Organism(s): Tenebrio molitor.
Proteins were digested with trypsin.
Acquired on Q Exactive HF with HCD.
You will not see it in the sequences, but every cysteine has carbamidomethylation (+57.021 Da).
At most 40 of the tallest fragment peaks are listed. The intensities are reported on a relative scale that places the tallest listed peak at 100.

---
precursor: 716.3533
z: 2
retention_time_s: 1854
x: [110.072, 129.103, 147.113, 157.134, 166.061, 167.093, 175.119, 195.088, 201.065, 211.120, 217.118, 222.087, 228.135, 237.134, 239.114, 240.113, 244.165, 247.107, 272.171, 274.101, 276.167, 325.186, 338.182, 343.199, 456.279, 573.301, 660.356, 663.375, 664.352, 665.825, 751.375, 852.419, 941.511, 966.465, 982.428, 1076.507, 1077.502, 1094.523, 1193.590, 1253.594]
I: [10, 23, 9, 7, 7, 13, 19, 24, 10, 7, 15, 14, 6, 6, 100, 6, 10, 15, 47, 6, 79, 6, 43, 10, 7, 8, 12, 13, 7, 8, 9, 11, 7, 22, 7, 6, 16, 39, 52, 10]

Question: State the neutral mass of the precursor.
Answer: 1430.692 Da. Working: subtract the proton mass 1.00728 from the m/z, then multiply by 2.

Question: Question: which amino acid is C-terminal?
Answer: R, that is, arginine.

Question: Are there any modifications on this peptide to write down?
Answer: No, none to report.

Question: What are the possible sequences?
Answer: THVQNTFNVDTR
Estimated confidence: very strong
Next best: none

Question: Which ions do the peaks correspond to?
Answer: 110.072 imm(H), 175.119 y1, 211.120 a2, 228.135 int(VQ), 237.134 int(HV), 239.114 b2, 276.167 y2, 338.182 b3, 665.825 y11 2+, 751.375 y6, 852.419 y7, 966.465 y8, 1076.507 y9-H2O, 1077.502 y9-NH3, 1094.523 y9, 1193.590 y10

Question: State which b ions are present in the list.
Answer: b2 and b3.

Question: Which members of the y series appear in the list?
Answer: y1, y2, y6, y7, y8, y9, y10 and y11.

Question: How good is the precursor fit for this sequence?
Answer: Calculation gives m/z 716.3524, hence an error of +1.3 ppm.